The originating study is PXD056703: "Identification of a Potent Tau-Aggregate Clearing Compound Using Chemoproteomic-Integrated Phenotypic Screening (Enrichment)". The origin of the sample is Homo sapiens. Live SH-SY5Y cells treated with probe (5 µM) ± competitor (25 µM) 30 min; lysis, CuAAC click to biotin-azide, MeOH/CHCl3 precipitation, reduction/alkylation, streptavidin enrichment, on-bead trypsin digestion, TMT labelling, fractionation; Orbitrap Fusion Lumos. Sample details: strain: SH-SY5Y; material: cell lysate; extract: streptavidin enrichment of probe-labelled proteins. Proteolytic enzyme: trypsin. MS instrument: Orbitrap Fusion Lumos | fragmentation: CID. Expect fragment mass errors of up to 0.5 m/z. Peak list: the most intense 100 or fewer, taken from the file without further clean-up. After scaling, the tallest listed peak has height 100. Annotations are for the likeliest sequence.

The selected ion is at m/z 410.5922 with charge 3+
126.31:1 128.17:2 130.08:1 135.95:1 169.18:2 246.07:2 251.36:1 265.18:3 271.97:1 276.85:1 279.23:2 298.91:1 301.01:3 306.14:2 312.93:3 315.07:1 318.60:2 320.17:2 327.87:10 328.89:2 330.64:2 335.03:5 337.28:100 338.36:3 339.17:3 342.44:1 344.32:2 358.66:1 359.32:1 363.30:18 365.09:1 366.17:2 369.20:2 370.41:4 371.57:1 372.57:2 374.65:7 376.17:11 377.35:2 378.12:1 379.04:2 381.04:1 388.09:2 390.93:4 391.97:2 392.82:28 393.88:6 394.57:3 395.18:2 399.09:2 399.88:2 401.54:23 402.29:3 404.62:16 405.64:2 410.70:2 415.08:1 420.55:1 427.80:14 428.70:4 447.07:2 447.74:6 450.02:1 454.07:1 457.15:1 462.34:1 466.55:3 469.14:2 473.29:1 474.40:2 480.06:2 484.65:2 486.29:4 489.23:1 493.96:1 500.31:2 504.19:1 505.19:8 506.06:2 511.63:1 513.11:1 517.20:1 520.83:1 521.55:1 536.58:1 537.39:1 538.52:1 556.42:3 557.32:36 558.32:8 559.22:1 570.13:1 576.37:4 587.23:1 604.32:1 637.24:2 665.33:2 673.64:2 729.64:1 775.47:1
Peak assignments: 376.17 = y(1), 505.19 = y(2), 576.37 = y(3), 337.28 = y(4)^2+, 486.29 = b(3), 557.32 = b(4), 279.23 = b(4)^2+, 327.87 = b(5)^2+, 363.30 = b(6)^2+, 427.80 = b(7)^2+ or y(7)-H2O^2+, 404.62 = p-H2O^3+, 377.35 = y(1) iso1, 506.06 = y(2) iso1
Hits:
* K(+229.16)GAAPAEK(+229.16) (tentative, 55%)
* (+229.16)-KGAAPAEK(+229.16) (doubtful, 20%)
Positional isomers that this scan does not fully resolve.
Measured neutral mass: 1228.755 Da